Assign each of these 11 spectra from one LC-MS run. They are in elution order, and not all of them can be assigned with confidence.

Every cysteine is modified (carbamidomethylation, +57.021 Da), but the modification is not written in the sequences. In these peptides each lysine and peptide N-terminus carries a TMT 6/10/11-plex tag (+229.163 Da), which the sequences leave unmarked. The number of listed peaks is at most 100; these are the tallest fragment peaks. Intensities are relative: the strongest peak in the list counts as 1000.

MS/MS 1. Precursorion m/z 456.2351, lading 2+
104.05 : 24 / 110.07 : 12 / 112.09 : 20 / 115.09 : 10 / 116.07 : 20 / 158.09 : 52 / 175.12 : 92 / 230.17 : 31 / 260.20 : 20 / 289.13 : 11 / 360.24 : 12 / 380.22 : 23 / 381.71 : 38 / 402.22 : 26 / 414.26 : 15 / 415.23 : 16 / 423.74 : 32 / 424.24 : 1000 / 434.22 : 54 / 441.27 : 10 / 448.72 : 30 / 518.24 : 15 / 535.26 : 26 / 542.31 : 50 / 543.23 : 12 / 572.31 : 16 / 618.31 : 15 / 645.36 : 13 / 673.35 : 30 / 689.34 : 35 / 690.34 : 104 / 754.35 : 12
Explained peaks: -
Proposed sequence: no peptide assigned

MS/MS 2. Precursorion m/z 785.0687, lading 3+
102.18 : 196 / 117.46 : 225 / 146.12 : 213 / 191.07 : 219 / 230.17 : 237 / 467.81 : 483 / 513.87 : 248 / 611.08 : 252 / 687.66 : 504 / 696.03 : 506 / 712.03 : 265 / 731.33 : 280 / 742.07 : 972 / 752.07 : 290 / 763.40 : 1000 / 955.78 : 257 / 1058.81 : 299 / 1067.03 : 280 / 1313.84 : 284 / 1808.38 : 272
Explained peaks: -
Proposed sequence: not identified

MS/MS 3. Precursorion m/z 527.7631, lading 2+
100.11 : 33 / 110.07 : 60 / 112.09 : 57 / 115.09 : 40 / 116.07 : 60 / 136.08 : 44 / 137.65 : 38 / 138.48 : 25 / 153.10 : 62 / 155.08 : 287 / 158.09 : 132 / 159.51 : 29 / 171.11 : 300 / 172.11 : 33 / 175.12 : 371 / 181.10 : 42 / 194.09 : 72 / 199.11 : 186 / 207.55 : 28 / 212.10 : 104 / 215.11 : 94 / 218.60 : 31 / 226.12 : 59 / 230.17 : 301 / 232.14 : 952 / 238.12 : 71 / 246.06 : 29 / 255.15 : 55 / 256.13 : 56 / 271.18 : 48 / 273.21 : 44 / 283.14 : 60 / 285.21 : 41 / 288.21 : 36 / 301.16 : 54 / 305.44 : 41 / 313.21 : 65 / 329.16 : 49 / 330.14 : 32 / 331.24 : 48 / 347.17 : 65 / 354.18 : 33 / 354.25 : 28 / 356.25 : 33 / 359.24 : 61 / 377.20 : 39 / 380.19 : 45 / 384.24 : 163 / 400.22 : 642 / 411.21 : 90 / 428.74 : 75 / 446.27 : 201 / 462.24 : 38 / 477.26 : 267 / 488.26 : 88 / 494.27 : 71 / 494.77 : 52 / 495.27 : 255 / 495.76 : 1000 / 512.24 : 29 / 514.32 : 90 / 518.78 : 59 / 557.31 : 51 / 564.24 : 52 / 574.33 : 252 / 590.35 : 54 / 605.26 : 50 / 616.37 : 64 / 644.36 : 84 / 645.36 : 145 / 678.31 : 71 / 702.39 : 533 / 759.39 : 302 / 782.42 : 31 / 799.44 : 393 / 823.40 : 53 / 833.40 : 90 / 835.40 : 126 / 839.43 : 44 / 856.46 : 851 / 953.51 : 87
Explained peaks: -
Proposed sequence: none found

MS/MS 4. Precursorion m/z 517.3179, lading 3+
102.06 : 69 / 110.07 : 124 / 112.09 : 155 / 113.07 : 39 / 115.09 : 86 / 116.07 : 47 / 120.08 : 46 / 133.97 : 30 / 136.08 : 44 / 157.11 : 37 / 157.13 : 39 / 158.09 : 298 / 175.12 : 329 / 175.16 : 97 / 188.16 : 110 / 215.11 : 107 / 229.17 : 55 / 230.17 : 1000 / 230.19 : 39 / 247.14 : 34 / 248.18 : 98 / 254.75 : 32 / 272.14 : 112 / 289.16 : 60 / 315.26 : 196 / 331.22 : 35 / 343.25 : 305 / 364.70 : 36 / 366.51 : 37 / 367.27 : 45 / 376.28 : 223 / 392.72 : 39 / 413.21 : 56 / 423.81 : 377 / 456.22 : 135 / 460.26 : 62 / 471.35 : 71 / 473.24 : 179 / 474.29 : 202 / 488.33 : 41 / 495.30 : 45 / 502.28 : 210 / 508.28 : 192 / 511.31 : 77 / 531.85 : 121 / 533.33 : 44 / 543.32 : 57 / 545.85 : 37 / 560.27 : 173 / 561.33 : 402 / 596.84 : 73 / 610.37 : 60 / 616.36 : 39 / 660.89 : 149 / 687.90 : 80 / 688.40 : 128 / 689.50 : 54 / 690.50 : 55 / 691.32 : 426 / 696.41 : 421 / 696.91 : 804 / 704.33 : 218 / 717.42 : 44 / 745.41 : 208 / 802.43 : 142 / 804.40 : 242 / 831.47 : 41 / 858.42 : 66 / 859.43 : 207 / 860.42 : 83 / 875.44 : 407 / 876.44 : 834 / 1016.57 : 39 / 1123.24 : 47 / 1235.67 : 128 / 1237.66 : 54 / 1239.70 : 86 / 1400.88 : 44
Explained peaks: {"376.28": "y1", "367.27": "y2(2+)", "423.81": "y3(2+)", "545.85": "y5(2+)", "610.37": "y6(2+)", "331.22": "b1", "460.26": "b2", "704.33": "b4", "511.31": "precursor-H2O(3+)", "102.06": "Imm-E", "230.17": "whole tag"}
Proposed sequence: TEEDLKK, weak; or TEEDIKK, very weak
Looks chimeric with: LMSPSGGR (2+), giving y1 175.12, y3 289.16, y5 473.24, b2 474.29, y6 560.27, b3 561.33, y7 691.32, b5 745.41, b6 802.43

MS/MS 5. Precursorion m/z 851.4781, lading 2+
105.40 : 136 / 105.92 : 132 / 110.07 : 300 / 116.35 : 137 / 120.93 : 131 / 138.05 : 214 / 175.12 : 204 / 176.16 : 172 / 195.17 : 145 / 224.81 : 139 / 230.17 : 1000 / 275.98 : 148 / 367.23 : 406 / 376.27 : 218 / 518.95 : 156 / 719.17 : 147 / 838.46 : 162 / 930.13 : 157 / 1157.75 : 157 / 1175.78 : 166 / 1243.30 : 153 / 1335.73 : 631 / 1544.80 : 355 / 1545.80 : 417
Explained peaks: -
Proposed sequence: unknown

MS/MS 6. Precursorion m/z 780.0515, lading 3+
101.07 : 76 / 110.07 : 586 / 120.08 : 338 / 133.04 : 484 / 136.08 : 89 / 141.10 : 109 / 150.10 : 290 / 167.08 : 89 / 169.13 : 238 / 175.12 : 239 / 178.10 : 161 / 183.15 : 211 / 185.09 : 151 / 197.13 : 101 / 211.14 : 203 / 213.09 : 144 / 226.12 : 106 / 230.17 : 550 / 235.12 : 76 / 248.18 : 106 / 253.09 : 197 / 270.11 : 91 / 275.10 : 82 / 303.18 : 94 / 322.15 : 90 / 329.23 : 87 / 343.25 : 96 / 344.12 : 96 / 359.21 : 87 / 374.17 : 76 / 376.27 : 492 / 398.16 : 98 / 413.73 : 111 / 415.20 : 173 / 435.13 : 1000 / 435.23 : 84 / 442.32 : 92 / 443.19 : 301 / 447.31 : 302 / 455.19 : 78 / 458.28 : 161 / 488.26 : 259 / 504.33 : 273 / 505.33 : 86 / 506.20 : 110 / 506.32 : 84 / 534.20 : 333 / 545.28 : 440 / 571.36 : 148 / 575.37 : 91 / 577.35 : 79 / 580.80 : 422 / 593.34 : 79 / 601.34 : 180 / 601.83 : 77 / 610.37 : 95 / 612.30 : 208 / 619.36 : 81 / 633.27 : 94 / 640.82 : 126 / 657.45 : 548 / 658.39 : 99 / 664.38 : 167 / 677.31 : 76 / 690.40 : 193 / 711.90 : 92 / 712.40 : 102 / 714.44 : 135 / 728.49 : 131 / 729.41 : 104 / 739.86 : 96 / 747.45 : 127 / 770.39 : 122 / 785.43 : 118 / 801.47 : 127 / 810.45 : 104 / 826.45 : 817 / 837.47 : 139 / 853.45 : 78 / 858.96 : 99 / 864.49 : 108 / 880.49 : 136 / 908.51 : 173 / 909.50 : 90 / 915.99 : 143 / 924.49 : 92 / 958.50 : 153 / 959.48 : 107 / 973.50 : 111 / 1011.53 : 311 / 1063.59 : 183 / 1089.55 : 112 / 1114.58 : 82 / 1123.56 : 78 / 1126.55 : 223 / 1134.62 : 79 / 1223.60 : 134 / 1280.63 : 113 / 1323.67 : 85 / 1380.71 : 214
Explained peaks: -
Proposed sequence: no reliable match

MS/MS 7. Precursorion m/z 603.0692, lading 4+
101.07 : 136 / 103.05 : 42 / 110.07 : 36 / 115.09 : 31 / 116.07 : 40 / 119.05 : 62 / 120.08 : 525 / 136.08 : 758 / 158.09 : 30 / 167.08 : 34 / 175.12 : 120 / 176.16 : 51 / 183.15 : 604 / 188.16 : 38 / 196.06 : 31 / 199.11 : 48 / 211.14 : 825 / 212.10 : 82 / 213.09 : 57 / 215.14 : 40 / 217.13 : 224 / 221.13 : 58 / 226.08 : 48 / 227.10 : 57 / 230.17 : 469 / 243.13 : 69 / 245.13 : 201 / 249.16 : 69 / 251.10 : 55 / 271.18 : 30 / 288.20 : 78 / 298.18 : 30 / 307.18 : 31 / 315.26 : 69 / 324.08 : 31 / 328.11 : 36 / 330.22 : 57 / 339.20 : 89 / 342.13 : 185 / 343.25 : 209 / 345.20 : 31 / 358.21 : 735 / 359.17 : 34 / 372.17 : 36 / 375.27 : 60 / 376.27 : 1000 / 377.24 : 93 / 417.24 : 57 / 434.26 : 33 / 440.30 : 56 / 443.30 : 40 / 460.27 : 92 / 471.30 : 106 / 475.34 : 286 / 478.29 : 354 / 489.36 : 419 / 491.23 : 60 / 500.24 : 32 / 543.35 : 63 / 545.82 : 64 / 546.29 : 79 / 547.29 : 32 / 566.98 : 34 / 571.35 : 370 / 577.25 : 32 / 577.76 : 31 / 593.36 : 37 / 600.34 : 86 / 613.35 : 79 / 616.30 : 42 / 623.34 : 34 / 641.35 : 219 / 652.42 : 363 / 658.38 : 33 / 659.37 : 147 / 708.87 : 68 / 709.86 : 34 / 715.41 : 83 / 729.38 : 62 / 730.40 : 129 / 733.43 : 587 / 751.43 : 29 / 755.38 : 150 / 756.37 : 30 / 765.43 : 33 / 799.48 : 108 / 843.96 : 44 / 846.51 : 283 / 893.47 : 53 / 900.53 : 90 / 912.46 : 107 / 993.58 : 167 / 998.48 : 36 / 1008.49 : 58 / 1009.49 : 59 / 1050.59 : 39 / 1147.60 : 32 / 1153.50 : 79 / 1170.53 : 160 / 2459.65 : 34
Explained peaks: -
Proposed sequence: no reliable match

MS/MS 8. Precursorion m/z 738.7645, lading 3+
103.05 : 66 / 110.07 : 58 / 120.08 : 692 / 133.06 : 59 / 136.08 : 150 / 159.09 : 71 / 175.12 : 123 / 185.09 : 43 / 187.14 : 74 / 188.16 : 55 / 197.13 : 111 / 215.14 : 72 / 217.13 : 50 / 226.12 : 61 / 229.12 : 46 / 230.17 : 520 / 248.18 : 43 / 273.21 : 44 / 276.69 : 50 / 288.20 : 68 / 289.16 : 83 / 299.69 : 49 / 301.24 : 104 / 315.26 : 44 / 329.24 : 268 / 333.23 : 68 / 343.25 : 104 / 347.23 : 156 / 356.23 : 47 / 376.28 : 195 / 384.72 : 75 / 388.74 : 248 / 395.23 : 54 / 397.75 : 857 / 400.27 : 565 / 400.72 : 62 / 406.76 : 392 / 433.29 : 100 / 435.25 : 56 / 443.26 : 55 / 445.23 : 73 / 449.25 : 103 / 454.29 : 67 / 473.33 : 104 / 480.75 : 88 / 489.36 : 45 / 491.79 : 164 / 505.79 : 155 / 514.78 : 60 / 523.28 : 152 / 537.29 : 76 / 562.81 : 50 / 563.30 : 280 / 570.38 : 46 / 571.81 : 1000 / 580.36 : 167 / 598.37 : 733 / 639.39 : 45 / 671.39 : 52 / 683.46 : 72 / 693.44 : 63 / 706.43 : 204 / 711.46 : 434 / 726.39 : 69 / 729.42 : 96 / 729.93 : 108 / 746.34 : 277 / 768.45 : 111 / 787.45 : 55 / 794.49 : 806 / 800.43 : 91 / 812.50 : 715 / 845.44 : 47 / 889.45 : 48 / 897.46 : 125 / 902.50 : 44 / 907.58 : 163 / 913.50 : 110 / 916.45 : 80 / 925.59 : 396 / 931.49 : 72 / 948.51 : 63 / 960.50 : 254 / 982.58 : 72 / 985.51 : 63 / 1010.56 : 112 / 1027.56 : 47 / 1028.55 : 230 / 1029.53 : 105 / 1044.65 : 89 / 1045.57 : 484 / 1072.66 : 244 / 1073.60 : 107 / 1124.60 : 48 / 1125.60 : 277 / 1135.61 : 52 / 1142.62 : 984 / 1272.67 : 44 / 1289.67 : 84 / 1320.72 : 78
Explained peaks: -
Proposed sequence: not identified

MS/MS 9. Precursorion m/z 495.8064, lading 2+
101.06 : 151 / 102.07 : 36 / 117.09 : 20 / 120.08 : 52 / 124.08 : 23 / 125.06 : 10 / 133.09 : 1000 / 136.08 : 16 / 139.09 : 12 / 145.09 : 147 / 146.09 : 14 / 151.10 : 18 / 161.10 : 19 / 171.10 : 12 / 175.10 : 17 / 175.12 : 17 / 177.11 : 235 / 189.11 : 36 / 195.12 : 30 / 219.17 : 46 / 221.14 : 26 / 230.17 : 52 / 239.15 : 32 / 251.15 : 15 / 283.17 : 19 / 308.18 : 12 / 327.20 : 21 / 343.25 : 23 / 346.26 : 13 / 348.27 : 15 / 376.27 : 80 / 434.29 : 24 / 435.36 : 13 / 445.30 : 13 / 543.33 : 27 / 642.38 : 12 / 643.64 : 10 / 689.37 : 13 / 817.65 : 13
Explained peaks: -
Proposed sequence: no reliable match

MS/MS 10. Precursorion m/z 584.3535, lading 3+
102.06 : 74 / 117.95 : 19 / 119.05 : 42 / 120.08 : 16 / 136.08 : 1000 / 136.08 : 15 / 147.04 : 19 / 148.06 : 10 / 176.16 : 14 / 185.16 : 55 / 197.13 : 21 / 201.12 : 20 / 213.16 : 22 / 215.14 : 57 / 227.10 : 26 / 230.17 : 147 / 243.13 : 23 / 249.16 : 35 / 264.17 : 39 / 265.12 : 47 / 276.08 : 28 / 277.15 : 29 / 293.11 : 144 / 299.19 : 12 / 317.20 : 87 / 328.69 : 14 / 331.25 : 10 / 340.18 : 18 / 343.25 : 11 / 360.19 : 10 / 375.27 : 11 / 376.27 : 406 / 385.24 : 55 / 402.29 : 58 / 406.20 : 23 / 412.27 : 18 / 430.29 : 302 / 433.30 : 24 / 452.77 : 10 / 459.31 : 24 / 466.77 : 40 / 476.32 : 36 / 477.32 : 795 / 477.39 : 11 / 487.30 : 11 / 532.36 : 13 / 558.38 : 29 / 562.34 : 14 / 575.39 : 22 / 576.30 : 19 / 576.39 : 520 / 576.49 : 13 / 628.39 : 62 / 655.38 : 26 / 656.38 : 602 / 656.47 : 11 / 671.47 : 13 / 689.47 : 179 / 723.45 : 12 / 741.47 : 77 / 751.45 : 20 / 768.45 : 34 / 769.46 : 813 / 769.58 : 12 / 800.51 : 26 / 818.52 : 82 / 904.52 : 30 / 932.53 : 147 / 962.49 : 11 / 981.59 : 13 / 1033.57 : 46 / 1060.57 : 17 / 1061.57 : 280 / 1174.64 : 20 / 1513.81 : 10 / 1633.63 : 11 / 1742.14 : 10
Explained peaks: -
Proposed sequence: unidentified

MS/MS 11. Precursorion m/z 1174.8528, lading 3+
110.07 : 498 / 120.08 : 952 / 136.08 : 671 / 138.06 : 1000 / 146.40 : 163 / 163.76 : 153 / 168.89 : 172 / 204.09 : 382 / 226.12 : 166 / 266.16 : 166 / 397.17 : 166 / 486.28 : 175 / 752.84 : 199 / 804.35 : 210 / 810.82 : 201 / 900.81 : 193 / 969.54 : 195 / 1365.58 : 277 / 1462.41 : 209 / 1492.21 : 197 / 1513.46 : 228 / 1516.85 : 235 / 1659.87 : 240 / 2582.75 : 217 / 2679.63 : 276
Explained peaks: -
Proposed sequence: no reliable match

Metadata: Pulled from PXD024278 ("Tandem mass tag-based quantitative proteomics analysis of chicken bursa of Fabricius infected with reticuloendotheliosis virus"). In terms of species, the sample is from Gallus gallus. Recorded for this sample: strain: specific-pathogen-free chicken; material: bursa of Fabricius; fraction: 5. The digest was prepared with trypsin. Acquisition: HCD on Q Exactive Plus.